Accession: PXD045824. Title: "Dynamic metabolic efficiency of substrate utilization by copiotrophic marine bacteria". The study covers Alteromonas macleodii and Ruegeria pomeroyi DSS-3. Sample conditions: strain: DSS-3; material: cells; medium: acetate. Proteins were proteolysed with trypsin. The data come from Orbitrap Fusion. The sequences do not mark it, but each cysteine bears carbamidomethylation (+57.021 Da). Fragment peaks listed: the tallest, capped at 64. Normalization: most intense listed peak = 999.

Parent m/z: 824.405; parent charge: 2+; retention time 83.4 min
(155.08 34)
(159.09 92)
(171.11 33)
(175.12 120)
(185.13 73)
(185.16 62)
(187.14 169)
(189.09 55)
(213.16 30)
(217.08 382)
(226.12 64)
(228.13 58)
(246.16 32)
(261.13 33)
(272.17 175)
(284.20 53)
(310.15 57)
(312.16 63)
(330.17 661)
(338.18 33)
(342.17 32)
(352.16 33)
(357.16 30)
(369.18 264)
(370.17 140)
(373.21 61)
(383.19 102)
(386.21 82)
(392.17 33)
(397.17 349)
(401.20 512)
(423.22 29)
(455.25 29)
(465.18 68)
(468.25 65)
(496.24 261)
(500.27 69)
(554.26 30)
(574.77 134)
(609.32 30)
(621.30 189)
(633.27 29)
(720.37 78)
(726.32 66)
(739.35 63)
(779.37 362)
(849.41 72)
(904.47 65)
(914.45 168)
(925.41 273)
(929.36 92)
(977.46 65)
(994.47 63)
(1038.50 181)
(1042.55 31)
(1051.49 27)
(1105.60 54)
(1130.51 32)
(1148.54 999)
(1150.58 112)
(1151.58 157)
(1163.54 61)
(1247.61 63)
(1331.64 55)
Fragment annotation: 423.22 -> y3, 554.26 -> y4, 779.37 -> y6, 994.47 -> y8, 1051.49 -> y9, 1148.54 -> y10, 574.77 -> y10++, 1247.61 -> y11, 217.08 -> b2, 330.17 -> b3, 401.20 -> b4, 500.27 -> b5, 312.16 -> b3-H2O, 383.19 -> b4-H2O, 189.09 -> a2, 373.21 -> a4, 155.08 -> int PG, 171.11 -> int AV, 185.13 -> int LA, 226.12 -> int QP, 284.20 -> int LAV, 357.16 -> int PQM, 370.17 -> int PGSQ
Best hit: SELAVPGSQPQMFEK (confidence 0.99)
Modifications: none | Calculated mass: 1646.7974 Da | Bond coverage: 9 of 14 | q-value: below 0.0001 | Protein match: Citrate lyase, putative (SPO1565, Q5LT49) | Organism: Ruegeria pomeroyi
Apparently also in the isolation window: TIPCGEHYGQPAWQEVPGEYR [z=3] - 175.12 -> y1, 338.18 -> y2, 621.30 -> y5, 720.37 -> y6, 849.41 -> y7, 977.46 -> y8, 1163.54 -> y9, 1331.64 -> y11